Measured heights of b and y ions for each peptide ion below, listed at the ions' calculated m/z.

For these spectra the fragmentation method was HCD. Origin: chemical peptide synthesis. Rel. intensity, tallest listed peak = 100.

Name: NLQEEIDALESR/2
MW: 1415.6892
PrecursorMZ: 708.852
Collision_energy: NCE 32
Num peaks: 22
175.119 10 y1
228.134 40 b2
262.151 44 y2
356.193 40 b3
391.194 28 y3
402.217 1 y7 2+
485.235 11 b4
504.278 23 y4
575.315 73 y5
595.288 3 y10 2+
614.278 6 b5
690.342 86 y6
727.362 1 b6
803.426 56 y7
842.389 1 b7
913.426 1 b8
932.468 65 y8
1026.510 1 b9
1061.511 100 y9
1155.553 2 b10
1189.570 52 y10
1302.654 1 y11

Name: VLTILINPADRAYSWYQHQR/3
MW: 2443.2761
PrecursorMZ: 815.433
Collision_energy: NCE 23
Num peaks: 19
175.119 4 y1
213.160 26 b2
303.178 2 y2
314.207 27 b3
427.292 16 b4
502.738 4 y7 2+
540.376 15 b5
568.295 4 y4
639.382 4 b12 2+
653.460 4 b6
697.839 9 y10 2+
731.358 9 y5
839.398 39 y13 2+
896.419 54 y14 2+
952.961 100 y15 2+
1004.470 9 y7
1009.503 81 y16 2+
1066.045 34 y17 2+
1116.569 75 y18 2+

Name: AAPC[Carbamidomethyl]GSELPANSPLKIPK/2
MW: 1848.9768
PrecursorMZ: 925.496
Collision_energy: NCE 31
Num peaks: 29
143.081 3 b2
147.113 12 y1
240.134 28 b3
244.166 98 y2
357.250 15 y3
400.165 2 b4
457.186 3 b5
485.345 4 y4
532.827 2 y10 2+
544.218 3 b6
673.261 9 b7
695.481 12 y6
725.917 4 y14 2+
782.513 6 y7
786.345 16 b8
805.932 6 y15 2+
854.459 100 y16 2+
889.977 5 y17 2+
896.556 5 y8
967.594 4 y9
1064.646 91 y10
1068.478 2 b11
1155.510 3 b12
1177.730 17 y11
1306.773 7 y12
1393.805 5 y13
1450.826 13 y14
1606.826 9 b16
1610.857 4 y15

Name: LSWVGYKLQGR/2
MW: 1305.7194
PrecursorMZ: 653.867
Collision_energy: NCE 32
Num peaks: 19
175.119 3 y1
201.123 4 b2
232.140 5 y2
301.193 1 y5 2+
360.199 8 y3
387.203 14 b3
411.235 10 y7 2+
460.769 19 y8 2+
473.283 16 y4
486.271 2 b4
543.293 1 b5
553.809 25 y9 2+
597.325 25 y10 2+
601.378 18 y5
764.441 14 y6
821.463 100 y7
920.531 50 y8
1106.611 8 y9
1193.643 4 y10

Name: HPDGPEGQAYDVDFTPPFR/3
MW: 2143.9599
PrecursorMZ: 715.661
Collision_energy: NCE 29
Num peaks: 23
175.119 31 y1
235.119 9 b2
258.650 16 y4 2+
345.646 4 b7 2+
409.675 11 b8 2+
419.240 9 y3
445.194 27 b9 2+
516.293 100 y4
584.239 11 b11 2+
617.341 44 y5
633.263 22 b6
690.284 7 b7
764.409 35 y6
818.343 32 b8
879.436 66 y7
889.380 49 b9
978.504 16 y8
1052.443 13 b10
1093.531 22 y9
1167.470 23 b11
1256.595 11 y10
1266.539 5 b12
1381.566 8 b13

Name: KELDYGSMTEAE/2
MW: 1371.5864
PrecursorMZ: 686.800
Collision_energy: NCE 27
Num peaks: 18
148.060 86 y1
219.098 100 y2
348.140 7 y3
371.229 11 b3
449.188 9 y4
486.256 19 b4
513.234 11 b9 2+
577.755 15 b10 2+
580.228 4 y5
613.274 13 b11 2+
649.319 17 b5
706.341 9 b6
793.373 19 b7
887.345 4 y8
924.413 41 b8
1025.461 30 b9
1154.503 69 b10
1225.541 27 b11

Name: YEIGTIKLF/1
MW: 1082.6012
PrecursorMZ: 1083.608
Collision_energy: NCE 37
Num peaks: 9
166.086 2 y1
279.170 4 y2
293.113 100 b2
406.197 15 b3
407.265 15 y3
463.219 5 b4
520.349 2 y4
564.266 7 b5
918.529 3 b8

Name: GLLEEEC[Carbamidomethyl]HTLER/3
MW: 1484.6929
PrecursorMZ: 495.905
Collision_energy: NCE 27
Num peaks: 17
171.113 16 b2
175.119 8 y1
284.197 5 b3
304.162 2 y2
328.180 1 y5 2+
408.195 6 y6 2+
417.246 3 y3
472.716 7 y7 2+
518.293 9 y4
537.238 34 y8 2+
601.759 62 y9 2+
655.352 8 y5
658.301 100 y10 2+
815.383 5 y6
944.425 6 y7
1073.468 5 y8
1202.511 1 y9

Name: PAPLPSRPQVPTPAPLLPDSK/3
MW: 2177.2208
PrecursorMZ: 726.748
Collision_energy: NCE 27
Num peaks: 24
147.113 3 y1
169.097 23 b2
234.145 5 y2
266.150 5 b3
379.234 9 b4
385.226 5 y7 2+
446.225 13 y4
469.271 7 y9 2+
522.303 3 b10 2+
559.309 4 y5
568.322 12 y11 2+
621.354 4 b12 2+
705.399 1 b14 2+
769.445 9 y7
810.467 1 b16 2+
851.978 14 y16 2+
867.009 2 b17 2+
900.504 100 y17 2+
937.535 9 y9
957.046 7 y18 2+
1005.573 48 y19 2+
1041.091 5 y20 2+
1043.600 2 b10
1135.636 5 y11

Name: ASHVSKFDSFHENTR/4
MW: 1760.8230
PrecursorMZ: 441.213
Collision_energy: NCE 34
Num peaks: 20
159.076 19 b2
175.119 55 y1
296.135 42 b3
328.659 43 y5 2+
379.203 11 b7 2+
390.210 52 y3
395.204 17 b4
402.193 41 y6 2+
445.709 41 y7 2+
482.236 14 b5
503.223 81 y8 2+
519.252 100 y4
535.259 26 y13 3+
564.269 15 y14 3+
576.757 43 y9 2+
656.311 57 y5
684.321 39 y11 2+
890.411 13 y7
1005.438 12 y8
1152.507 19 y9

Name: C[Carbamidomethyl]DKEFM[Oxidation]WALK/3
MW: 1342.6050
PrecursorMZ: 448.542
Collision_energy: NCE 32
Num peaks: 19
147.113 100 y1
260.197 63 y2
276.065 20 b2
331.234 62 y3
332.678 4 y5 2+
340.639 6 b5 2+
404.160 8 b3
406.212 5 y6 2+
414.157 7 b6 2+
507.196 6 b7 2+
517.313 83 y4
533.202 27 b4
534.781 9 y8 2+
592.294 7 y9 2+
664.349 18 y5
680.271 26 b5
811.417 7 y6
827.306 17 b6
940.460 10 y7

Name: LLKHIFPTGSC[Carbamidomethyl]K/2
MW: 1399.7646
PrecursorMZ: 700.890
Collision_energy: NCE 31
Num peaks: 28
147.113 11 y1
227.175 8 b2
307.143 20 y2
325.152 1 y6 2+
355.270 6 b3
394.175 8 y3
451.197 12 y4
492.329 15 b4
504.305 1 b9 2+
523.758 49 y9 2+
547.821 1 b10 2+
552.245 7 y5
587.805 45 y10 2+
605.413 31 b5
627.837 2 b11 2+
644.348 14 y11 2+
649.297 95 y6
752.482 21 b6
796.366 100 y7
849.535 1 b7
909.450 54 y8
950.582 2 b8
1007.604 2 b9
1046.509 61 y9
1094.636 3 b10
1174.604 10 y10
1254.666 3 b11
1287.688 1 y11